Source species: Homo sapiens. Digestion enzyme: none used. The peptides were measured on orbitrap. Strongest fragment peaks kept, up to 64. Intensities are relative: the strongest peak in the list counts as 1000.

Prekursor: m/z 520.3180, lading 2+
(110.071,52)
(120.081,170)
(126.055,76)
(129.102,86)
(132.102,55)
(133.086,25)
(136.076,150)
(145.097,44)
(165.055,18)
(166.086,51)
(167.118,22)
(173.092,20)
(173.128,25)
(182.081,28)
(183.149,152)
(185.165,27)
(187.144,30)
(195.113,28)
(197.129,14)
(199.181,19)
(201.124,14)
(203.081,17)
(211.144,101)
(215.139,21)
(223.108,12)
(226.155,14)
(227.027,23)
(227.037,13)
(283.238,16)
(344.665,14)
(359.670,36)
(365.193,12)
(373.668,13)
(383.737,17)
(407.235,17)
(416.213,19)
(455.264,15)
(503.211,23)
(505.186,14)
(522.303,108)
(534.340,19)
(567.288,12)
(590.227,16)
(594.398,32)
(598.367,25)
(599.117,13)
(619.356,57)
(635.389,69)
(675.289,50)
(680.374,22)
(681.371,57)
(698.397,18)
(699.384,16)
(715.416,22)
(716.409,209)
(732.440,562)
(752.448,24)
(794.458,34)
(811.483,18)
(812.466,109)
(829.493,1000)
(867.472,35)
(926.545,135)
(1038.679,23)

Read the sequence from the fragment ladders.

Given a precursor m/z of 520.3180 and a charge of 2+, the neutral mass equals 1038.621 Da.

Beginning at water plus a proton (19.018), read the y ions from the C-terminus:
y1 132.102: +113.084 = L/I
y? 522.303: +390.201 = a gap, not read here
y? 635.389: +113.086 = L/I
y? 732.440: +97.051 = P
y? 829.493: +97.053 = P
y? 926.545: +97.052 = P
How far from the last y ion to MH+? 113.08 = L/I

So far the sequence reads LPPPL[gap 390.201]L, with masses in place of the unread parts. Each L may be isoleucine.

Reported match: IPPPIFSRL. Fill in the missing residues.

390.201 Da is FSR, whose residues add up to 390.202.
Its calculated mass is 1038.623 Da, and the precursor gives 1038.621.

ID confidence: 99%
Ions assigned:
132.102: y1
522.303: y4
635.389: y5
732.440: y6
829.493: y7
926.545: y8
211.144: b2
715.416: y6-NH3
811.483: y7-H2O
812.466: y7-NH3
455.264: y8-NH3++
183.149: a2
167.118: int. PP-CO
195.113: int. PP
698.397: int. PPIFSR
120.081: imm. F